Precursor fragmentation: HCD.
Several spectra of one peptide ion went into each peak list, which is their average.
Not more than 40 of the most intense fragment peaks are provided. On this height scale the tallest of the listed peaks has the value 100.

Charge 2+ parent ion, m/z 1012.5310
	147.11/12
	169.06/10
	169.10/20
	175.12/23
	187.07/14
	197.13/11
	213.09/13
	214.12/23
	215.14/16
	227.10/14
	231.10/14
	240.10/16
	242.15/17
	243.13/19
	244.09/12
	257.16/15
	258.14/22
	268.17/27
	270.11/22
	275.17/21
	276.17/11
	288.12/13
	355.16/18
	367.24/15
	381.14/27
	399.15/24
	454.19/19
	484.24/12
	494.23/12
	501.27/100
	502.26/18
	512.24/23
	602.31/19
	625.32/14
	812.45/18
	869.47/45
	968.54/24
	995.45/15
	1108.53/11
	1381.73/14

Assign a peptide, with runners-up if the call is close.
EGTELLADQVVGPLTPEQK, 99%

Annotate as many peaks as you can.
y1 147.11, b2-H2O 169.06, b2 187.07, internal-LT-H2O 197.13, internal-TE-H2O 213.09, internal-LT 215.14, internal-PE 227.10, internal-TE 231.10, internal-EL 243.13, internal-DQ 244.09, y2-H2O 257.16, y2-NH3 258.14, internal-GPL 268.17, b3-H2O 270.11, y2 275.17, b3 288.12, internal-PEQ 355.16, internal-VGPL 367.24, b4-H2O 399.15, y4-NH3 484.24, y4 501.27, y4 iso1 502.26, b5-H2O 512.24, y5 602.31, b6-H2O 625.32, y7 812.45, y8 869.47, y9 968.54, y13 1381.73

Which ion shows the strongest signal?
At m/z 501.27: y4, corresponding to the last 4 residues (PEQK), charge 1+.

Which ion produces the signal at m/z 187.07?
The peak at m/z 187.07 is assigned to b2, which represents the first 2 residues (EG), charge 1+.